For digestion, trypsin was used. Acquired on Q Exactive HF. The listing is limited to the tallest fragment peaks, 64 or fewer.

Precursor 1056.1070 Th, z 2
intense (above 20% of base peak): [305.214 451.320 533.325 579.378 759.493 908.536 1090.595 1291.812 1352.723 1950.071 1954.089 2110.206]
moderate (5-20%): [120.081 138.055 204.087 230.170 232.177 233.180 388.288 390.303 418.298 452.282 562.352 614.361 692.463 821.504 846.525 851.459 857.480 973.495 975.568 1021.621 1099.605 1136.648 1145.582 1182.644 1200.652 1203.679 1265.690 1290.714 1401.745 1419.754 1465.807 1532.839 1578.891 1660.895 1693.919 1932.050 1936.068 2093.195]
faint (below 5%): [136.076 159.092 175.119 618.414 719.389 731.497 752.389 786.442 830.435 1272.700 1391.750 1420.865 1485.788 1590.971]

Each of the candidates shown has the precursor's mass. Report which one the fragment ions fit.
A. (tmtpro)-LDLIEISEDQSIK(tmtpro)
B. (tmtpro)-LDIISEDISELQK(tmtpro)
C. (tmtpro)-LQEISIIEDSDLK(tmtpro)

B, which is (tmtpro)-LDIISEDISELQK(tmtpro). Number of matched b and y ions: 9 for A, 23 for B and 4 for C.

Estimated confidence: high, 99%
Identified fragments: 305.214 = tag ion | 390.303 = a1 | 418.298 = b1 | 451.320 = y1 | 533.325 = b2 | 562.352 = y2-NH3 | 579.378 = y2 | 618.414 = a3 | 692.463 = y3 | 731.497 = a4 | 759.493 = b4 | 821.504 = y4 | 846.525 = b5 | 908.536 = y5 | 975.568 = b6 | 1021.621 = y6 | 1090.595 = b7 | 1136.648 = y7 | 1203.679 = b8 | 1265.690 = y8 | 1272.700 = b9-H2O | 1290.714 = b9 | 1352.723 = y9 | 1391.750 = a10 | 1401.745 = b10-H2O | 1419.754 = b10 | 1465.807 = y10 | 1532.839 = b11 | 1578.891 = y11 | 1660.895 = b12 | 1693.919 = y12